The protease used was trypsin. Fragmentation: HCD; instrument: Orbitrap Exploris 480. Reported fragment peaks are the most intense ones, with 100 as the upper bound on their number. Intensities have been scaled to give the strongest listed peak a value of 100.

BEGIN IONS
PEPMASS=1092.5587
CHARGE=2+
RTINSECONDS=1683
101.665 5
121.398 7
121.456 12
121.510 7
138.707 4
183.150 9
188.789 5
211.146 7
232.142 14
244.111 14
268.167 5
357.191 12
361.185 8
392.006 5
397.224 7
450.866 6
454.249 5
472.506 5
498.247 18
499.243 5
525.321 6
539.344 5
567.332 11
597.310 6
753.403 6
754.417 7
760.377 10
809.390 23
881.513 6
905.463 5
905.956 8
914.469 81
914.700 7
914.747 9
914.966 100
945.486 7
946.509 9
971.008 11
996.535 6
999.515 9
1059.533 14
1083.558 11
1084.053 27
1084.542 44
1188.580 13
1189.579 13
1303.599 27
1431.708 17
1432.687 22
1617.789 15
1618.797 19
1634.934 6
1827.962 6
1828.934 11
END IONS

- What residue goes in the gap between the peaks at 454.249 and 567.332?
  They sit 113.083 apart, and that matches leucine or isoleucine (L/I) (residue mass 113.084).

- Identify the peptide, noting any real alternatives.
    WGLPIWKDENGKYVHEGR 0.99

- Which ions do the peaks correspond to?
  914.966 y15^2 isotope; 914.469 y15^2; 1084.053 precursor-NH3^2; 1303.599 y11; 809.390 y13^2; 1618.797 y13 isotope; 498.247 y4; 1431.708 y12; 1617.789 y13; 1059.533 y9; 232.142 y2; 244.111 b2; 1189.579 y10 isotope; 1188.580 y10; 357.191 b3; 1083.558 precursor-H2O^2; 971.008 y16^2; 567.332 b5; 760.377 y6; 183.150 int. LP-CO; 999.515 y17^2; 905.956 y15-NH3^2; 361.185 y3; 945.486 y8; 211.146 int. LP; 397.224 int. PIW; 597.310 y5; 753.403 b6; 996.535 b8; 525.321 int. PIWK; 881.513 b7; 268.167 int. GLP; 905.463 y15-H2O^2; 454.249 b4

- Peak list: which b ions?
  b2, b3, b4, b5, b6, b7 and b8.

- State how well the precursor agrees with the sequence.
  Theoretical m/z 1092.5529; mass error +5.3 ppm.

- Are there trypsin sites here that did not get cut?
  Missed cleavages: 2; C-terminal to K7 and K12.

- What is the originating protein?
  Adenosine-5'-phosphosulfate reductase alpha subunit (apsA, Q8VRT8, Desulfofundulus thermobenzoicus), residues 51 to 68; number of other genes with the same peptide: 1.